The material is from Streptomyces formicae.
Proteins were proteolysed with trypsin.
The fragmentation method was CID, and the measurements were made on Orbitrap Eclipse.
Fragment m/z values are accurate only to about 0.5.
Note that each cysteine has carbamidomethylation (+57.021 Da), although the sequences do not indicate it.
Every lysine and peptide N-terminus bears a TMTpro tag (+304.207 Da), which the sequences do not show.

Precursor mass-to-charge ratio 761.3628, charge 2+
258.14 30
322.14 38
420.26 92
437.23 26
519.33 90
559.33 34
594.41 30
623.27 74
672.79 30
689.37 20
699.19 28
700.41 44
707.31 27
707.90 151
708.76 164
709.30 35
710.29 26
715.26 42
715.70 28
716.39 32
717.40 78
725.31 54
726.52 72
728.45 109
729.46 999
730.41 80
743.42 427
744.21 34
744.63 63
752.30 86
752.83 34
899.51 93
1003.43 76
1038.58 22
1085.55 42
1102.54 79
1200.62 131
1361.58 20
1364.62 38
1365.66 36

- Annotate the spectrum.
  - y2, 322.14
- y3, 437.23
- y5, 623.27
- y9, 1003.43
- y10, 1102.54
- b1, 420.26
- b2, 519.33
- b6, 899.51
- b8, 1085.55
- b9, 1200.62
- prec-H2O++, 752.30

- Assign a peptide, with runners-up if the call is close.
  DVPPADADDM(ox)R, almost certain, 99%

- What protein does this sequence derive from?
  SD-repeat containing protein B domain-containing protein (KY5_0206c, A0A291Q152), residues 182 to 192.